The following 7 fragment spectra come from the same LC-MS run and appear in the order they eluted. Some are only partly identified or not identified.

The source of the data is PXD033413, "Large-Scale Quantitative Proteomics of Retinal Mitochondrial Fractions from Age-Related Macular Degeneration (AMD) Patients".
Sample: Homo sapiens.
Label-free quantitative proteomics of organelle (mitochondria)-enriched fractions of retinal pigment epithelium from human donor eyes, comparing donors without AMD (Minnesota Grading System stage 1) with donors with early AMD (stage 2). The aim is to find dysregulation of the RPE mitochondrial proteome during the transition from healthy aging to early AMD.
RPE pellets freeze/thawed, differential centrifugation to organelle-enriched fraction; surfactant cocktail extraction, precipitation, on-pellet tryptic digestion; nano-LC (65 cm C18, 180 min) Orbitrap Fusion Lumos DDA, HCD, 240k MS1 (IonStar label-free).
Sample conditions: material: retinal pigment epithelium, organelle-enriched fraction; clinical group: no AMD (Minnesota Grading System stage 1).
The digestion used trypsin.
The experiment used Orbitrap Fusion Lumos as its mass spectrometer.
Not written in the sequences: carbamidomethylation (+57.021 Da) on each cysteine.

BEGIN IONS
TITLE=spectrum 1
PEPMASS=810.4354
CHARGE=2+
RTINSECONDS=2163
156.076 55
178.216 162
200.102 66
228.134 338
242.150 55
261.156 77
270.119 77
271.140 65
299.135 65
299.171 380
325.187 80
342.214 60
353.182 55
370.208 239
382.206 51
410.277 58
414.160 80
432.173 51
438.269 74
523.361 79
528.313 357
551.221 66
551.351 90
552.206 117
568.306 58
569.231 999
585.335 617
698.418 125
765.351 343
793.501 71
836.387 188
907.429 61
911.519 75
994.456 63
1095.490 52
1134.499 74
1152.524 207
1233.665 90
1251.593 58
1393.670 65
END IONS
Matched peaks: none made
Top hit: no reliable match
A peptide near this m/z would explain some peaks: VQAAVGTSAAPVPSDNH [z=2] - y1 156.08, b2 228.13, y2 270.12, b3 299.17, b4 370.21, y5 569.23, y7 765.35, y8 836.39, y9 907.43, y10 994.46, y12 1152.52, y13 1251.59, y15 1393.67

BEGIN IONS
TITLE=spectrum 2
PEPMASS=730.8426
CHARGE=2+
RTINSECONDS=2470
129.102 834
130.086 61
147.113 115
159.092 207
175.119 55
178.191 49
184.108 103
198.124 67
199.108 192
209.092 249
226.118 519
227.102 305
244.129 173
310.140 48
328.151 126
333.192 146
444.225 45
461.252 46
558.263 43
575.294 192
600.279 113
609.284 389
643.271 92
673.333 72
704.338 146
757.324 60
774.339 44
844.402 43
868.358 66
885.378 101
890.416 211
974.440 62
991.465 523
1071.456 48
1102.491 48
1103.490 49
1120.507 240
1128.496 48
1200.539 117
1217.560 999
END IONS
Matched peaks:
- 147.11: y1 +K
- 333.19: y2 +W
- 461.25: y3 +Q
- 575.29: y4 +N
- 704.34: y5 +E
- 890.42: y6 +W
- 991.47: y7 +T
- 1120.51: y8 +E
- 1217.56: y9 +P
- 609.28: y9++
- 673.33: y10++ +K
- 244.13: b2 +DK
- 1128.50: b9
- 129.10: y1-H2O
- 130.09: y1-NH3
- 444.23: y3-NH3
- 558.26: y4-NH3
- 974.44: y7-NH3
- 1102.49: y8-H2O
- 1103.49: y8-NH3
- 1200.54: y9-NH3
- 600.28: y9-H2O++
- 226.12: b2-H2O
- 227.10: b2-NH3
- 310.14: int PET-H2O
- 328.15: int PET
- 643.27: int PETWE
- 159.09: imm. W
Top hit: DKPETWENQWK
Estimated confidence: 0.99
Next best: none found
Monoisotopic mass: 1459.6732 Da; Precursor mass error: -1.7 ppm

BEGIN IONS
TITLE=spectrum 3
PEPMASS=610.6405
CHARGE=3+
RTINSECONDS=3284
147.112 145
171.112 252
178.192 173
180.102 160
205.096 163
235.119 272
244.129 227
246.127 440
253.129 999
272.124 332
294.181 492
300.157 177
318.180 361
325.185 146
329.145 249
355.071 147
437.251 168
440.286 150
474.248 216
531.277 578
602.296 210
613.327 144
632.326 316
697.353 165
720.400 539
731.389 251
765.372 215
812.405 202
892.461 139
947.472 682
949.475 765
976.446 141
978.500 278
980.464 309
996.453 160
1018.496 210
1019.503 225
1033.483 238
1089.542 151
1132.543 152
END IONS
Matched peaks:
- 147.11: y1 +K
- 531.28: y5
- 632.33: y6 +T
- 731.39: y7 +V
- 947.47: y9 +SE
- 1018.50: y10 +A
- 1089.54: y11 +A
- 171.11: b2 +VA
- 300.16: b3 +E
- 613.33: b6 +LEA
- 812.41: b8 +QA
- 329.15: int EAQ
- 1019.50: y10 M+1
Top hit: VAELEAQAASEVTPTGEK
Estimated confidence: 0.99
Next best: none found
Monoisotopic mass: 1828.9054 Da; Precursor mass error: -3.1 ppm

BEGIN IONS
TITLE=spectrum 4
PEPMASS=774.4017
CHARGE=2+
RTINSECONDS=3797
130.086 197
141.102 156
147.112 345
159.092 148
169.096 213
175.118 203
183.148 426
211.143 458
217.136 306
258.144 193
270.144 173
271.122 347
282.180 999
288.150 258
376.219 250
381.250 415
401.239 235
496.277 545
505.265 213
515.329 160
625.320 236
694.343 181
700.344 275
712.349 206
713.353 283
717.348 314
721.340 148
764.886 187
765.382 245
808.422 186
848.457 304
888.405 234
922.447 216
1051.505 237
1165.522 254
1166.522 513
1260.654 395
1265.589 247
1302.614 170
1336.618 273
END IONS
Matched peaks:
- 175.12: y1 +R
- 848.46: y8
- 1260.65: y12
- 288.15: b2 +MR
- 700.34: b6
- 271.12: b2-NH3
Top hit: MRPSLDAGFPTVTR
Estimated confidence: 0.60
Next best: anything else 0.40

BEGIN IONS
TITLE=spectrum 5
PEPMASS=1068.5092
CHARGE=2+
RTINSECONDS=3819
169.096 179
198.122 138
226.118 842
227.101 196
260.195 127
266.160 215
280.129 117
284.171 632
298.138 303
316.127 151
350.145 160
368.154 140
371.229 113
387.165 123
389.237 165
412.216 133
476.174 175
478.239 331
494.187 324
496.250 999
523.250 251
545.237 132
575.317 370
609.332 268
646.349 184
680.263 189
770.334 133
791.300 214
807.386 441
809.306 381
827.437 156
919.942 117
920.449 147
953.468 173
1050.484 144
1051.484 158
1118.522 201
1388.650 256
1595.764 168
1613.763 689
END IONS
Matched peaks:
- 284.17: y2 +HK
- 496.25: y4 +PD
- 609.33: y5 +L
- 827.44: y7 +AF
- 1388.65: y12
- 1613.76: y14 +PQ
- 807.39: y14++
- 919.94: y16++ +PQ
- 169.10: b2 +AP
- 298.14: b3 +E
- 523.25: b5 +PQ
- 266.16: y2-H2O
- 478.24: y4-H2O
- 1595.76: y14-H2O
- 280.13: b3-H2O
- 198.12: int PQ-CO
- 226.12: int PQ
- 227.10: int PE
- 350.15: int PDH
- 920.45: y16++ M+1
Top hit: APEPQPQGFDNQAFLPDHK
Estimated confidence: 0.90
Next best: none found
Monoisotopic mass: 2135.0072 Da; Precursor mass error: -1.6 ppm

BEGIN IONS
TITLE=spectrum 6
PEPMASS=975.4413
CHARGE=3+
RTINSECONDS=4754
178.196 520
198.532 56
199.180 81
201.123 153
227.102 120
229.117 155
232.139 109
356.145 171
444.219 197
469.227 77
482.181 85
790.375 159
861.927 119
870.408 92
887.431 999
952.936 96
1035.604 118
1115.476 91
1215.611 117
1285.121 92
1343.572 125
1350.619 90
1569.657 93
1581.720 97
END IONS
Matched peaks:
- 790.38: y8
- 887.43: y9 +P
- 444.22: y9++
- 1581.72: y15
- 952.94: y18++ +HGE
- 229.12: b2 +VE
- 1343.57: b12
- 1569.66: b14 +PE
- 870.41: y9-NH3
- 201.12: a2
- 227.10: int EP
- 356.15: int EPE
- 469.23: int PEEL
Top hit: VELDDSDVFHGEPEPEELPGGTGSQQR
Estimated confidence: 0.60
Next best: anything else 0.40

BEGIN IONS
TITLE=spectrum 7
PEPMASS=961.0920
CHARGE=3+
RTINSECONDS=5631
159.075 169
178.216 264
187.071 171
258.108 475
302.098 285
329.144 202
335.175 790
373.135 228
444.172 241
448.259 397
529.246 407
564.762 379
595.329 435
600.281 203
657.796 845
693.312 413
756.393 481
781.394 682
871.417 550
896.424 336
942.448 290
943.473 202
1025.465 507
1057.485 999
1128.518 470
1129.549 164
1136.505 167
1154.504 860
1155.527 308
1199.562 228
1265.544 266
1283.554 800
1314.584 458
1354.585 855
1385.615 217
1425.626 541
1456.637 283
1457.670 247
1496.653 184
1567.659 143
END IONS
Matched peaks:
- 335.18: y3 +GMK
- 448.26: y4 +L
- 595.33: y5 +F
- 781.39: y7 +GE
- 896.42: y8 +D
- 1025.47: y9 +E
- 1154.50: y10 +E
- 1283.55: y11 +E
- 1354.59: y12 +A
- 1425.63: y13 +A
- 1496.65: y14 +A
- 756.39: b6
- 871.42: b7 +D
- 942.45: b8 +A
- 1057.49: b9 +D
- 529.25: b9++
- 1128.52: b10 +A
- 564.76: b10++
- 1199.56: b11 +A
- 600.28: b11++
- 1314.58: b12 +D
- 657.80: b12++
- 1385.62: b13 +A
- 693.31: b13++
- 1456.64: b14 +A
- 1136.51: y10-H2O
- 1265.54: y11-H2O
- 159.08: int DA-CO
- 187.07: int DA
- 258.11: int ADA
- 302.10: int DAD
- 329.14: int ADAA
- 373.14: int DADA
Top hit: LREEEVDADAADAAAAEEEDGEFLGMK
Estimated confidence: 0.99
Next best: none found
Monoisotopic mass: 2880.2607 Da; Precursor mass error: -2.3 ppm